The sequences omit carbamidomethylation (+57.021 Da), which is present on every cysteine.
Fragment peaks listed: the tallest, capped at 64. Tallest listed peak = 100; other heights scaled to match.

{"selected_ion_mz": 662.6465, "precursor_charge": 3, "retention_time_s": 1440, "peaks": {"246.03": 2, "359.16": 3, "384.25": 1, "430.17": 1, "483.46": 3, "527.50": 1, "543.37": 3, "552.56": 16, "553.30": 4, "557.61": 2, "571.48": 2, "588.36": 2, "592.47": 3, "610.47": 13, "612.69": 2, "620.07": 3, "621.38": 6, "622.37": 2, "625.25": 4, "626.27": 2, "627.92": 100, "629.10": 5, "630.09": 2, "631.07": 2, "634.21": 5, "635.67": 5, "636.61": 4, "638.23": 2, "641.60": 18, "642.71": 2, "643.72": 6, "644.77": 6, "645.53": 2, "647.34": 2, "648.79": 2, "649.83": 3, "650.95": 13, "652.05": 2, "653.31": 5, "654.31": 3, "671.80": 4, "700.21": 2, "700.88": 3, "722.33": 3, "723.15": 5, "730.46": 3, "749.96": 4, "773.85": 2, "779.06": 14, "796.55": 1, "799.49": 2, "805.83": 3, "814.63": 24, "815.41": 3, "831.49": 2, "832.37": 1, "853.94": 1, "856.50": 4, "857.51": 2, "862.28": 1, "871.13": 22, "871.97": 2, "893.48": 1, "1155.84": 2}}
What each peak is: y7 730.46, y13²⁺ 671.80, y14²⁺ +T 722.33, y15²⁺ +L 779.06, y16²⁺ +A 814.63, y17²⁺ +L 871.13, b2 +NM 246.03, b3 +L 359.16, b5 +AL 543.37
Possible identities: {"NMLALTGDHTTTGDNPEAK": "strong"}
Chemical formula: C81H132N24O32S
Precursor mass error: +0.8 ppm
Matched intensity: 20%
Measured neutral mass: 1984.918 Da
Order taken from the database: N1-M2, G7-T12, G13-K19

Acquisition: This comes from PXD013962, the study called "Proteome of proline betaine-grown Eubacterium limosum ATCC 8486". The sample under study is from Eubacterium limosum. Sample conditions: strain: ATCC 8486; material: cells; medium: defined medium with 50 mM proline betaine; treatment: growth substrate proline betaine. The proteins underwent trypsin digestion. Spectra were acquired on Orbitrap Fusion. Fragment masses are of low resolution, good to about 0.5 m/z.